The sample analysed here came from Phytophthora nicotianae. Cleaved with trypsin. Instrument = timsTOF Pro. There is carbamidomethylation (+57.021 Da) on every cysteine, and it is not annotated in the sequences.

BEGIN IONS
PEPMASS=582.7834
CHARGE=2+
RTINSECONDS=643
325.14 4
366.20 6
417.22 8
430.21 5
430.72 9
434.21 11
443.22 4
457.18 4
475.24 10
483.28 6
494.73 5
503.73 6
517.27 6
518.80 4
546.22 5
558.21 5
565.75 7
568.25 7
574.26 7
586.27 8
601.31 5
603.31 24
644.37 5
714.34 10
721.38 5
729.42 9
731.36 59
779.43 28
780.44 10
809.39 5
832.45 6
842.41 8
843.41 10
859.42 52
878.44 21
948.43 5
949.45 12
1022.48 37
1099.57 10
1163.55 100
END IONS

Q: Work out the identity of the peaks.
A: y(3) at 417.22 | y(4) at 603.31 | y(5) at 731.36 | y(6) at 859.42 | y(6)++ at 430.21 | y(7) at 1022.48 | b(4) at 434.21 | y(4)-NH3 at 586.27 | y(5)-NH3 at 714.34 | p-NH3++ at 574.26

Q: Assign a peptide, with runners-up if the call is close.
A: AAYQQWQNR
Match confidence: 99%

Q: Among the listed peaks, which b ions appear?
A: b4.